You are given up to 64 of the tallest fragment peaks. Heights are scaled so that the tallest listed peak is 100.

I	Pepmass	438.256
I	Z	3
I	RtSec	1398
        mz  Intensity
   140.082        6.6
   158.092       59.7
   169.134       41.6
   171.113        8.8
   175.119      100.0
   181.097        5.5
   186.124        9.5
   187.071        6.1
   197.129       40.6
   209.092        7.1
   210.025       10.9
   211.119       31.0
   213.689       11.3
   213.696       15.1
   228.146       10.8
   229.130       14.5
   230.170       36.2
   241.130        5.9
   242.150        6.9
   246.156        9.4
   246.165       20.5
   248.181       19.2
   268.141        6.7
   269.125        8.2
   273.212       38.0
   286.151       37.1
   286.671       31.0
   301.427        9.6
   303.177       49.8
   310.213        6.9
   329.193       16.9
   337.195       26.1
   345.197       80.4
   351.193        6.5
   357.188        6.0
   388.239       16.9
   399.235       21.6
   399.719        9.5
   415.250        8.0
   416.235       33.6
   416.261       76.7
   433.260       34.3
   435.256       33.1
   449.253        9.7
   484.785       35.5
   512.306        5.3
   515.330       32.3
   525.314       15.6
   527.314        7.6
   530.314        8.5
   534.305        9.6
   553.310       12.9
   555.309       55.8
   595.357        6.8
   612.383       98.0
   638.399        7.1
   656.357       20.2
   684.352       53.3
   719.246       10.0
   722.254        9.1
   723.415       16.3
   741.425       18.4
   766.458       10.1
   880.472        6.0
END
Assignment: [TMT6plex]-DAREPVIGAR - 99%
Elemental formula: C53[13C]4H98N17[15N]O17
Monoisotopic mass: 1311.7462 Da
Share of listed intensity explained: 71%
Bond coverage: 9 of 9
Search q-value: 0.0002
Taxon: Mus musculus
Fragment matches: 158.092 y_1-NH3, 169.134 internal-PV-CO, 171.113 internal-IG, 175.119 y_1, 197.129 internal-PV, 228.146 y_2-H2O, 229.130 y_2-NH3, 230.170 tag ion, 242.150 internal-IGA, 246.156 y_2, 286.151 y_3-NH3, 286.671 b_3^2, 303.177 y_3, 310.213 internal-PVI, 345.197 b_1, 351.193 b_4^2, 357.188 internal-ARE, 388.239 a_2, 399.235 y_4-NH3, 399.719 b_5^2, 416.235 b_2, 416.261 y_4, 449.253 b_6^2, 484.785 y_9^2, 515.330 y_5, 534.305 b_8^2, 555.309 b_3-NH3, 595.357 y_6-NH3, 612.383 y_6, 684.352 b_4-NH3, 723.415 y_7-H2O, 741.425 y_7, 880.472 b_6-NH3

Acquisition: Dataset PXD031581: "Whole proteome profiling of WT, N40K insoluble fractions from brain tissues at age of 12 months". The specimen is from Mus musculus. Peptides were produced with trypsin as the protease. Recorded with HCD fragmentation (instrument: Q Exactive HF).